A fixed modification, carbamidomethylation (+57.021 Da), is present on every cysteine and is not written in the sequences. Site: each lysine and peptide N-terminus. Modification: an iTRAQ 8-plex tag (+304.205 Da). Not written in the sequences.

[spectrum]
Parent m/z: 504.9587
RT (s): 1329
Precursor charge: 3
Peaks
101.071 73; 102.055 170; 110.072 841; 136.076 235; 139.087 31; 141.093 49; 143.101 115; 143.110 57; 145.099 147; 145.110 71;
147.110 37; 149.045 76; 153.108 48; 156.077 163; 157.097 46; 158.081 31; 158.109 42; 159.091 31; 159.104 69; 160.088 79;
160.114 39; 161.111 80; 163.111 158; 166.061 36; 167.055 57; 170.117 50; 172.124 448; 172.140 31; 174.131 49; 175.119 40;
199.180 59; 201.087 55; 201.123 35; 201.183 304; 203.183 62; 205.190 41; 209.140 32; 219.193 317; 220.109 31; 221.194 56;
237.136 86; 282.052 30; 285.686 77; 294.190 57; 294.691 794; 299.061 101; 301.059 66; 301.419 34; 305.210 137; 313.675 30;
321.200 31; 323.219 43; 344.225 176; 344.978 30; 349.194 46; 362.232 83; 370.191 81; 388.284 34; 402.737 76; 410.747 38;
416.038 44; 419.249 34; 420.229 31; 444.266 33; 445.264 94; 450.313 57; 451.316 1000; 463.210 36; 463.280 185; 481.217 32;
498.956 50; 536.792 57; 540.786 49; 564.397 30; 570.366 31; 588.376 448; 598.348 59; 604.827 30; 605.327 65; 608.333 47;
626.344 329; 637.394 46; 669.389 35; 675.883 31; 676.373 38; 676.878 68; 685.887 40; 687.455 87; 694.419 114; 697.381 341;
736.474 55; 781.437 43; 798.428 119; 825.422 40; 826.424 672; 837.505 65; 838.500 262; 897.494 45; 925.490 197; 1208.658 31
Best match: GTYAEVHK
Confidence: 99%
Could also be: -
Mods: only the fixed ones
Theoretical neutral mass: 1511.8558 Da
Precursor mass error: -1.0 ppm
Bond coverage: 7 of 7
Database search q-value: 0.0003
Observed mass: 1511.854 Da
Ion assignments:
102.055: immonium E
110.072: immonium H
136.076: immonium Y
201.087: internal AE
209.140: internal VH-CO
237.136: internal VH
294.691: y2 2+
305.210: whole tag
344.225: y3 2+
362.232: b1
444.266: y5 2+
451.316: y1
463.280: b2
498.956: p-H2O 3+
570.366: y2-H2O
588.376: y2
598.348: a3
608.333: b3-H2O
626.344: b3
669.389: a4
697.381: b4
798.428: a5
826.424: b5
897.494: a6
925.490: b6

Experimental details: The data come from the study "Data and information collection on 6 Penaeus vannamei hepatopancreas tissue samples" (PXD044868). Material from Penaeus vannamei was analysed. Sample details: material: hepatopancreas; treatment: white spot syndrome virus infection; time: 12 h post infection. Digestion enzyme: trypsin. The mass spectrometer used for acquisition was Q Exactive HF.